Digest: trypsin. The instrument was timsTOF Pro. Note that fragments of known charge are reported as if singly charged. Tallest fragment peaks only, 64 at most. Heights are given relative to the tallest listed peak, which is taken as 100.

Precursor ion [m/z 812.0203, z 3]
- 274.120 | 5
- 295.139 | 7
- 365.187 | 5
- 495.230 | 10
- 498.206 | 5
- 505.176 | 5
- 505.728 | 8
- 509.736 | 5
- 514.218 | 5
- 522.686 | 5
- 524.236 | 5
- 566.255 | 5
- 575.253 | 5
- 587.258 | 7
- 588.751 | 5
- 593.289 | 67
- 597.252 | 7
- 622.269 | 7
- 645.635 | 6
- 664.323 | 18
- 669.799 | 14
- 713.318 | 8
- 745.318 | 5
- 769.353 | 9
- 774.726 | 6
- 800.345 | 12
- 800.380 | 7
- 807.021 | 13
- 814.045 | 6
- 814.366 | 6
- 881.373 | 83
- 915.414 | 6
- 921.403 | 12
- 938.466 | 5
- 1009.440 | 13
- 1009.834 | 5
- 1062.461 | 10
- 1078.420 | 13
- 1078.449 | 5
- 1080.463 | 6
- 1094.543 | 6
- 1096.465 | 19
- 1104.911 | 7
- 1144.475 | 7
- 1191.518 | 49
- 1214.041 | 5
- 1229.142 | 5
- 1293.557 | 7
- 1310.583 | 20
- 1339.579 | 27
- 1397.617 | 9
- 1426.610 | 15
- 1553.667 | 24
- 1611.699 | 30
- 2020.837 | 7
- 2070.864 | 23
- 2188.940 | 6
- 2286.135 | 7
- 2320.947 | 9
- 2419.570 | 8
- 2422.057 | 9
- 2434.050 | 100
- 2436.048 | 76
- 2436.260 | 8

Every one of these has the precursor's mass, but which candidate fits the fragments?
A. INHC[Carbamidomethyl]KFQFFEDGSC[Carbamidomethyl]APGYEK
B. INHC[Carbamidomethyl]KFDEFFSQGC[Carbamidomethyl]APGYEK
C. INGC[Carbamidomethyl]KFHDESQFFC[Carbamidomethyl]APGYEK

B
Compare the matched b and y ions: 7 for A, 16 for B and 5 for C.

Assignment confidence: 0.99
Peak identities:
| m/z | ion |
|---|---|
| 2434.05 | p |
| 881.37 | y8 |
| 593.29 | y5 |
| 1191.52 | b9 |
| 1553.67 | b12 |
| 1096.47 | y10 |
| 664.32 | y6 |
| 669.80 | b10 2+ |
| 1009.44 | y9 |
| 921.40 | b15 2+ |
| 2320.95 | y19 |
| 713.32 | b11 2+ |
| 800.38 | b6 |
| 1144.48 | b19 2+ |
| 295.14 | internal-FF |
| 587.26 | b9-H2O 2+ |
| 622.27 | y11 2+ |
| 915.41 | b7 |
| 2188.94 | y18-H2O |
| 365.19 | b3 |
| 514.22 | b8-NH3 2+ |
| 1078.45 | y10-H2O |